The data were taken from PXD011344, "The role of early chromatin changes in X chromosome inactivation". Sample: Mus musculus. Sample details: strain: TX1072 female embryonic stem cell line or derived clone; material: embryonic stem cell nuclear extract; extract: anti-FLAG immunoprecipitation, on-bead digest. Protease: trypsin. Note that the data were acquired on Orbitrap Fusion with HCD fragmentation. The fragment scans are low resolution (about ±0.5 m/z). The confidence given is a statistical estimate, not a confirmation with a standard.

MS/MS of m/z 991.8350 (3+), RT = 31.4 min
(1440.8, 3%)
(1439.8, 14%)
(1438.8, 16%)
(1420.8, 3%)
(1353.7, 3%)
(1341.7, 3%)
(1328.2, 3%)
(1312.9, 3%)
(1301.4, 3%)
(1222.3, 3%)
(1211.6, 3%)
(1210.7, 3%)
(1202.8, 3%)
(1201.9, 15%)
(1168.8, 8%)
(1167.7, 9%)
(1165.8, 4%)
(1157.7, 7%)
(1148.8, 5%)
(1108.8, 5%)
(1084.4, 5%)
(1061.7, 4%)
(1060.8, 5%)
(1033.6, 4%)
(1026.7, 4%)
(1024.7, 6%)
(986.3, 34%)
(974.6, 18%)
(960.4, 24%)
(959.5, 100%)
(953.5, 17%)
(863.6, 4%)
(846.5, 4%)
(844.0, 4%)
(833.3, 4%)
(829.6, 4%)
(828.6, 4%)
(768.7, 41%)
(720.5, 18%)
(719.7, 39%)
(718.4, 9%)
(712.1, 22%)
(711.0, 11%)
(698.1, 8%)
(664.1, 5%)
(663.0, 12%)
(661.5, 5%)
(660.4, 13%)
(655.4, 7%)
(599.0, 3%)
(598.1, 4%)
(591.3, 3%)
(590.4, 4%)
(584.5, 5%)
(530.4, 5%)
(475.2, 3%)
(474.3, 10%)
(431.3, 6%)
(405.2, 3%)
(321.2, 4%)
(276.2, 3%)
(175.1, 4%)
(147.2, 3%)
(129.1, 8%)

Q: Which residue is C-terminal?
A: Lysine, symbol K.

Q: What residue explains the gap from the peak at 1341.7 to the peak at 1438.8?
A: Gap: 97.1 | Match: proline (P) | Residue mass: 97.1

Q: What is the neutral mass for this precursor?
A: M = (m/z − 1.00728) × 3 = 2972.483 Da.

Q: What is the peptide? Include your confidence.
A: KFES(+79.97)PKFNHNLLPSETVHKPELSSK - 0.90

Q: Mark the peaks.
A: y1 147.2, y3 321.2, y6 660.4, y9 1024.7, y12 1341.7, y13 1438.8, y15++ 833.3, y21++ 1201.9, b2 276.2, b3 405.2, b10++ 655.4, b11++ 712.1, b12++ 768.7, y1-H2O 129.1, y13-H2O 1420.8, y13-H2O++ 711.0, b4-H3PO4 474.3, b7-H3PO4 846.5, b19-H3PO4++ 1108.8, a9 1167.7, b11-H3PO4++ or y12-NH3++ 663.0, b12-H3PO4++ or y13++ 719.7, precursor-H3PO4+++ 959.5, b4-H3PO4 M+1 475.2, y6 M+1 661.5, y13 M+1 1439.8

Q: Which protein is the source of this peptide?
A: Tight junction protein 1 (Tjp1, P39447), residues 1539 to 1563.

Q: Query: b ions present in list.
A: b2, b3, b10, b11 and b12.